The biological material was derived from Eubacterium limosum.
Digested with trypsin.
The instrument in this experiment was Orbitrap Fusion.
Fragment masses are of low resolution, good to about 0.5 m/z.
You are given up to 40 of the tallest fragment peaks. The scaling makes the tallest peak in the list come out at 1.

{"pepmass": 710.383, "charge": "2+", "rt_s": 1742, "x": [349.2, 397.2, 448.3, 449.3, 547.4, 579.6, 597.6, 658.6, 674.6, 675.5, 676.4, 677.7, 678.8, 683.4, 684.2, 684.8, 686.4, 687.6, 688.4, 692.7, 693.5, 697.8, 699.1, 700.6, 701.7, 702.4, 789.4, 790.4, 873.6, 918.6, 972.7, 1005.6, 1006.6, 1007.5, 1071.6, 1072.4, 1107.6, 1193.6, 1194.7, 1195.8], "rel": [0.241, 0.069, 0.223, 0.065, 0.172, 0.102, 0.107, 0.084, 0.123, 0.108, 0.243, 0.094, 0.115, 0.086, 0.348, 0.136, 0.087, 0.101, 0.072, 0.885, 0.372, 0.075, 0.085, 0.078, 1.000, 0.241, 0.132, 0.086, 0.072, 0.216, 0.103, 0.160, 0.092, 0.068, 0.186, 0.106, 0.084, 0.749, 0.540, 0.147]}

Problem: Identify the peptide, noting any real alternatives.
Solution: LLSTSELEVVSDK [99%]

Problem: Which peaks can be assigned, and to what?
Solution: 349.2 (y3); 448.3 (y4); 547.4 (y5); 676.4 (y6); 789.4 (y7); 918.6 (y8); 1005.6 (y9); 1193.6 (y11); 597.6 (y11^2+); 873.6 (b8); 972.7 (b9); 1071.6 (b10); 397.2 (b4-H2O); 701.7 (p-H2O^2+); 449.3 (y4 13C); 790.4 (y7 13C); 1006.6 (y9 13C); 1194.7 (y11 13C)